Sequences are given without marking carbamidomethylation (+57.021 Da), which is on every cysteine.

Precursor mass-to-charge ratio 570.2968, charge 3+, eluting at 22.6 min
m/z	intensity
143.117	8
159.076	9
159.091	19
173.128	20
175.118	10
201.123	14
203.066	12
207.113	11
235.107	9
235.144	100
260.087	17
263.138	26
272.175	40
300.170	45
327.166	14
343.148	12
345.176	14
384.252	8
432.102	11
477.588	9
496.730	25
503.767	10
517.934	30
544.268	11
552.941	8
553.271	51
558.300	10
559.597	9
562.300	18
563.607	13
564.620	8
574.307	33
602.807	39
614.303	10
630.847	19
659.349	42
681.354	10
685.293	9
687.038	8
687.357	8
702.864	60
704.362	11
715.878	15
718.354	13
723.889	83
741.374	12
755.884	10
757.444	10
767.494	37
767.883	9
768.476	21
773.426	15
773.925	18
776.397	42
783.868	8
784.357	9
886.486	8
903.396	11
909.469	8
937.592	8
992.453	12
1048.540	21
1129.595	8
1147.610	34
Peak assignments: -
Hits: no reliable match

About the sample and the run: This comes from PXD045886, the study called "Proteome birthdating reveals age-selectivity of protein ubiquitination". Taxonomy: Homo sapiens. Experimental condition: treatment: vehicle (DMSO). The peptides come from proteins digested with trypsin. Acquisition details: instrument Orbitrap Fusion Lumos, fragmentation HCD.